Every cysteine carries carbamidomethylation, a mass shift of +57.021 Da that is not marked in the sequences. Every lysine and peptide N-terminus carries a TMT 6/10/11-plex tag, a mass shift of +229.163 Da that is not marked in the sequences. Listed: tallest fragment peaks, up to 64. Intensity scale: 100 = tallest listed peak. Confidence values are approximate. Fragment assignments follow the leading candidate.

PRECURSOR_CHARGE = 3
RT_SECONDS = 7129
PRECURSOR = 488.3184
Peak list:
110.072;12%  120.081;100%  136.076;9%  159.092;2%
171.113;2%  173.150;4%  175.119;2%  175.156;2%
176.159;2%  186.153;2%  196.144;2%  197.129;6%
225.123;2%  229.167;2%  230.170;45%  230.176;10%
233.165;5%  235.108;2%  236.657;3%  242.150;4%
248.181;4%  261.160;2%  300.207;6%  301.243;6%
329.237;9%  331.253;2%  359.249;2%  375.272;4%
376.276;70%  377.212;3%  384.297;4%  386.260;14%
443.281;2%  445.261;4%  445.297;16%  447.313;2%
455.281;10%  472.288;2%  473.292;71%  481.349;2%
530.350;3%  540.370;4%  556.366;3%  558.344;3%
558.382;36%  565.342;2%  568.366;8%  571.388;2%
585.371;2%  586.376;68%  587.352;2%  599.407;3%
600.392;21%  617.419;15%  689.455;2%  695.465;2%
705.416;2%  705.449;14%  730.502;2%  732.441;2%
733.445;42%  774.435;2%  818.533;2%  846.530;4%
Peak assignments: 376.276 -> y1 | 617.419 -> y3 | 730.502 -> y4 | 329.237 -> b1 | 386.260 -> b2 | 473.292 -> b3 | 586.376 -> b4 | 733.445 -> b5 | 846.530 -> b6 | 359.249 -> y1-NH3 | 599.407 -> y3-H2O | 600.392 -> y3-NH3 | 455.281 -> b3-H2O | 568.366 -> b4-H2O | 301.243 -> a1 | 445.297 -> a3 | 558.382 -> a4 | 705.449 -> a5 | 818.533 -> a6 | 233.165 -> int. IF-CO | 242.150 -> int. LQ | 261.160 -> int. IF | 120.081 -> immonium F | 230.170 -> cleaved tag
Proposed peptide: VGSIFLQLK (prob. 0.99)
PTMs: only the fixed ones; Calculated mass: 1461.9325 Da; Bonds covered: 7 of 8; From protein: COMM domain-containing protein 7 (COMMD7, Q86VX2); Position in protein: 153-161; Species: Homo sapiens; Order not fixed by the main ion series: Q7-L8

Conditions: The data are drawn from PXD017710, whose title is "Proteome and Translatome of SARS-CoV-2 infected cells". Origin (species): Homo sapiens. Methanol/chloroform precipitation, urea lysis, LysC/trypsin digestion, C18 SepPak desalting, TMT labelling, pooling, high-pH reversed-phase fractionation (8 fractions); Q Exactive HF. Sample details: run type: fraction series; material: cells; fraction: 8. The protease used was trypsin. MS2 spectra: HCD, acquired on Q Exactive HF.